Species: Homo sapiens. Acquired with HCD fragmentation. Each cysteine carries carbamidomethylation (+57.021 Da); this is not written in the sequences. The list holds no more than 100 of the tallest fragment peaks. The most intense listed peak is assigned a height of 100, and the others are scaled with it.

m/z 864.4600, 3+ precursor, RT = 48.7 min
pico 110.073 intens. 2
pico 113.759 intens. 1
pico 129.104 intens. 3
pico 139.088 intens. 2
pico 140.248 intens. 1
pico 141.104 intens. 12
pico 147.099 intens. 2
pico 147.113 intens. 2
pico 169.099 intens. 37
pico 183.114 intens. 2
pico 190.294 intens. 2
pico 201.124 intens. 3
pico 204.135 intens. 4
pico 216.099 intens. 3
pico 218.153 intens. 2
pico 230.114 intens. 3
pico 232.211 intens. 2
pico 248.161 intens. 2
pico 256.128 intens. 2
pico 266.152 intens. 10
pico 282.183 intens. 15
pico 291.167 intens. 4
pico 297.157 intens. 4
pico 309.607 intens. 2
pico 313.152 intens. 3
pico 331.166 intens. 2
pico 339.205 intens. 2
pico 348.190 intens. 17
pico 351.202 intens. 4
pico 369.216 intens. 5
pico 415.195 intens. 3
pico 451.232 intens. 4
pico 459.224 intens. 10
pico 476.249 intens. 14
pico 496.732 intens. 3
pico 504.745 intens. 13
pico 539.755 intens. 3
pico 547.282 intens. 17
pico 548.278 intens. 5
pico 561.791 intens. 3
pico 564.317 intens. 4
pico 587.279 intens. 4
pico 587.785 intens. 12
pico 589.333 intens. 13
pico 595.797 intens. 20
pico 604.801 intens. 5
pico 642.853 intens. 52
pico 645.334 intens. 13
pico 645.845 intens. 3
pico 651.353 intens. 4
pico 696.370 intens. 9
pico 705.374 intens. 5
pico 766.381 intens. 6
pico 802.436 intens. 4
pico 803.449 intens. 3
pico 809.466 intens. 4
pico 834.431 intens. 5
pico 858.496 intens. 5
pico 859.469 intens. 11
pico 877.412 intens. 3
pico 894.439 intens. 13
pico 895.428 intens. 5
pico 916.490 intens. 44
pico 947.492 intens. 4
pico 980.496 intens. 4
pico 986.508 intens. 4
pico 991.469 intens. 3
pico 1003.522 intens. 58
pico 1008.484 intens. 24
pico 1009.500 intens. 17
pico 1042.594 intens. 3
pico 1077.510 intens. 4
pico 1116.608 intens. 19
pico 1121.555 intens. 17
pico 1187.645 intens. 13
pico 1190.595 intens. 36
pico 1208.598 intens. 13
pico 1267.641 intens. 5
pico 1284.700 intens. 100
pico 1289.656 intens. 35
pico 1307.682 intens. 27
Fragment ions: 147.113 = y1 +K, 204.135 = y2 +G, 291.167 = y3 +S, 348.190 = y4 +G, 476.249 = y5 +Q, 589.333 = y6 +I, 859.469 = y9 +GNV, 916.490 = y10 +G, 1003.522 = y11 +S, 1116.608 = y12 +I, 1187.645 = y13 +A, 1284.700 = y14 +P, 642.853 = y14 2+, 451.232 = b4, 564.317 = b5 +L, 651.353 = b6 +S, 766.381 = b7 +D, 894.439 = b8 +Q, 1008.484 = b9 +N, 504.745 = b9 2+, 1121.555 = b10 +L, 1208.598 = b11 +S, 604.801 = b11 2+, 129.104 = y1-H2O, 331.166 = y4-NH3, 459.224 = y5-NH3, 230.114 = y5-NH3 2+, 877.412 = b8-NH3, 1190.595 = b11-H2O, 595.797 = b11-H2O 2+, 1289.656 = b12-H2O, 645.334 = b12-H2O 2+, 141.104 = int(PA-CO), 169.099 = int(PA), 183.114 = int(LS-H2O), 201.124 = int(LS), 282.183 = int(PAI), 369.216 = int(PAIS), 110.073 = Imm-H
Candidate: LAEHLSDQNLSVPAISGGNVIQGSGK (0.99)
Elemental formula: C110H183N33O39
Mass error: +8.9 ppm
Backbone bonds with an ion: 20 of 25
Neutral mass: 2590.358 Da